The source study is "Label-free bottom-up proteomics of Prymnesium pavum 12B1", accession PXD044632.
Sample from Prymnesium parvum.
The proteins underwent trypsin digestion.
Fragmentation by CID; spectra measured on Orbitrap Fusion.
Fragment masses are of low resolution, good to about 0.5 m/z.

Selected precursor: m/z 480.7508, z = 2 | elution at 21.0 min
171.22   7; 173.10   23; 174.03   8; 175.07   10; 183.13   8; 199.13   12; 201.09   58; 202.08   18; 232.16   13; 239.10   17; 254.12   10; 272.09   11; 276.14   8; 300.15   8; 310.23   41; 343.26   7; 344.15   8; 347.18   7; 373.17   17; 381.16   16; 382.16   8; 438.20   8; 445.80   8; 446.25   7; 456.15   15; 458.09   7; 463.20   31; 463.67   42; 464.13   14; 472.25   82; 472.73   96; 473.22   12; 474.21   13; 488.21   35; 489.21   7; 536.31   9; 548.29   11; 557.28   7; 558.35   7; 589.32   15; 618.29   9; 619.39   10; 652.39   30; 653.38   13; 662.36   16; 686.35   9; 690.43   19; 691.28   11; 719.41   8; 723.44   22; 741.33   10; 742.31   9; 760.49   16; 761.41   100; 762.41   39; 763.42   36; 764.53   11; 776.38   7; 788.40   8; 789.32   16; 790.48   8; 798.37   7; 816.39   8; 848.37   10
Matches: {"AEVNSAIEK": "75%"}
Neutral mass: 959.487 Da
Labelled peaks:
171.22   7 = none; 173.10   23 = a2; 174.03   8 = none; 175.07   10 = none; 183.13   8 = b2-H2O; 199.13   12 = none; 201.09   58 = b2; 202.08   18 = none; 232.16   13 = none; 239.10   17 = none; 254.12   10 = none; 272.09   11 = a3; 276.14   8 = y2; 300.15   8 = b3; 310.23   41 = none; 343.26   7 = none; 344.15   8 = none; 347.18   7 = none; 373.17   17 = none; 381.16   16 = none; 382.16   8 = none; 438.20   8 = none; 445.80   8 = none; 446.25   7 = none; 456.15   15 = none; 458.09   7 = none; 463.20   31 = none; 463.67   42 = none; 464.13   14 = none; 472.25   82 = none; 472.73   96 = precursor-NH3^2+; 473.22   12 = none; 474.21   13 = none; 488.21   35 = none; 489.21   7 = none; 536.31   9 = none; 548.29   11 = none; 557.28   7 = none; 558.35   7 = none; 589.32   15 = none; 618.29   9 = none; 619.39   10 = none; 652.39   30 = none; 653.38   13 = none; 662.36   16 = none; 686.35   9 = none; 690.43   19 = none; 691.28   11 = none; 719.41   8 = none; 723.44   22 = none; 741.33   10 = none; 742.31   9 = none; 760.49   16 = y7; 761.41   100 = none; 762.41   39 = none; 763.42   36 = none; 764.53   11 = none; 776.38   7 = none; 788.40   8 = none; 789.32   16 = none; 790.48   8 = none; 798.37   7 = none; 816.39   8 = none; 848.37   10 = none